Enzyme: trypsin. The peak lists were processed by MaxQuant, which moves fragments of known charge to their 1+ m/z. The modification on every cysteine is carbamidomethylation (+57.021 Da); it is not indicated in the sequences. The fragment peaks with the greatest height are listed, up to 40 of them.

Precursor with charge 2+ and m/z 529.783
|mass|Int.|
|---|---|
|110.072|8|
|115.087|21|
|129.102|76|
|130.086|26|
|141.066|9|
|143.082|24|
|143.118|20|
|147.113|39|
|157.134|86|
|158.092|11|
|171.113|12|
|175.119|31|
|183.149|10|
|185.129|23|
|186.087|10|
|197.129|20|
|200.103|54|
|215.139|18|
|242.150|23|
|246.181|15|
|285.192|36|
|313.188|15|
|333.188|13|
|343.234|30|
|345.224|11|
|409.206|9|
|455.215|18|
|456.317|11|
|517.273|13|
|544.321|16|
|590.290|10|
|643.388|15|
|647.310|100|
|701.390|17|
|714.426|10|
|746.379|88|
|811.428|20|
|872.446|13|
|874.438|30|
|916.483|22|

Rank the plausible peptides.
1. AAGLVGQESAR: 0.99

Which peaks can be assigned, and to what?
ion	m/z
a2	115.087
b2	143.082
y1-NH3	158.092
y1	175.119
b3	200.103
int AGL	242.150
a4	285.192
b4	313.188
y3	333.188
y5	590.290
y6	647.310
y7	746.379
y9	916.483

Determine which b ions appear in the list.
b2, b3 and b4.